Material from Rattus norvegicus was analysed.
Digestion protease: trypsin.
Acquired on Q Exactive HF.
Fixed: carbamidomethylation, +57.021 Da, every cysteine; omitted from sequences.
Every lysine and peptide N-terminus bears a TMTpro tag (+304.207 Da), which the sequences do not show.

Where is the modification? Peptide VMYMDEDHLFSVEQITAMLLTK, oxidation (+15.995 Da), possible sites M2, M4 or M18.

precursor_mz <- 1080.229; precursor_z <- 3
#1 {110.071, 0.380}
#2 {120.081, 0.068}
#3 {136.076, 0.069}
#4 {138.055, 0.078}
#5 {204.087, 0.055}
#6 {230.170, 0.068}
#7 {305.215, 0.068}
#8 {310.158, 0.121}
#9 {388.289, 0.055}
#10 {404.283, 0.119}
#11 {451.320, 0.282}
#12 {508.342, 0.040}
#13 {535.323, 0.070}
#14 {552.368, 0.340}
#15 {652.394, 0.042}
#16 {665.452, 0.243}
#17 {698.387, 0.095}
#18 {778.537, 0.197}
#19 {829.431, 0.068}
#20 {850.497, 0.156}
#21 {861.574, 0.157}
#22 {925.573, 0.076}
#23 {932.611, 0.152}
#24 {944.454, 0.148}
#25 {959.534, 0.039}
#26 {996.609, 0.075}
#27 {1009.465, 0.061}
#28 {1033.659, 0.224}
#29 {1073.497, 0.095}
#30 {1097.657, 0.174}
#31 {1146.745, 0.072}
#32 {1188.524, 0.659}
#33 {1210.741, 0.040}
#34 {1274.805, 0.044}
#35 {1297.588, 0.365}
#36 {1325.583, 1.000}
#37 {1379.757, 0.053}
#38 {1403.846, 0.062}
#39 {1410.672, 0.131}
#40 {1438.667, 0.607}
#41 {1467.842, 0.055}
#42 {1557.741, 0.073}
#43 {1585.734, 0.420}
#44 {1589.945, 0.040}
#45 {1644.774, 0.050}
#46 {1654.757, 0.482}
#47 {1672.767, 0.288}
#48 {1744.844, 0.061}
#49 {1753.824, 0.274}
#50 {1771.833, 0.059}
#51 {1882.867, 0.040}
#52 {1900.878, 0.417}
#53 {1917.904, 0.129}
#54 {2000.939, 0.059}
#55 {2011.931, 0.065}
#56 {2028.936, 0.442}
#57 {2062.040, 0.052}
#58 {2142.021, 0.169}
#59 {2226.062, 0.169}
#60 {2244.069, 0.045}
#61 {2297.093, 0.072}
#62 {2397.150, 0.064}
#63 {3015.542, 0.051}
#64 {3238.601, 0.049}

The modification is assigned to M18: VMYMDEDHLFSVEQITAM[Oxidation]LLTK. The ion evidence from b7 at 1188.524, b8 at 1325.583 and b9 at 1438.667 matches a modified M18 and not a modification on M4. M18 fits b7 at 1188.524, b8 at 1325.583 and b9 at 1438.667; the alternative, M2, fails to.

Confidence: 99%
Peak identities: y1 +K = 451.320; y2 +T = 552.368; y3 +L = 665.452; y4 +L = 778.537; y5 +M[Oxidation] = 925.573; y6 +A = 996.609; y7 +T = 1097.657; y8 +I = 1210.741; y10 +EQ = 1467.842; b1 +V = 404.283; b2 +M = 535.323; b3 +Y = 698.387; b4 +M = 829.431; b5 +D = 944.454; b6 +E = 1073.497; b7 +D = 1188.524; b8 +H = 1325.583; b9 +L = 1438.667; b10 +F = 1585.734; b11 +S = 1672.767; b12 +V = 1771.833; b13 +E = 1900.878; b14 +Q = 2028.936; b15 +I = 2142.021; y5-CH4SO = 861.574; y6-CH4SO = 932.611; y7-CH4SO = 1033.659; y8-CH4SO = 1146.745; y9-CH4SO = 1274.805; y10-CH4SO = 1403.846; y12-CH4SO = 1589.945; b11-H2O = 1654.757; b12-H2O = 1753.824; b13-H2O = 1882.867; b16-NH3 = 2226.062; b17-NH3 = 2297.093; b18-CH4SO = 2397.150; a8 = 1297.588; a9 = 1410.672; a10 = 1557.741; a11 = 1644.774; a14 = 2000.939; H immonium = 110.071; F immonium = 120.081; Y immonium = 136.076; whole tag = 305.215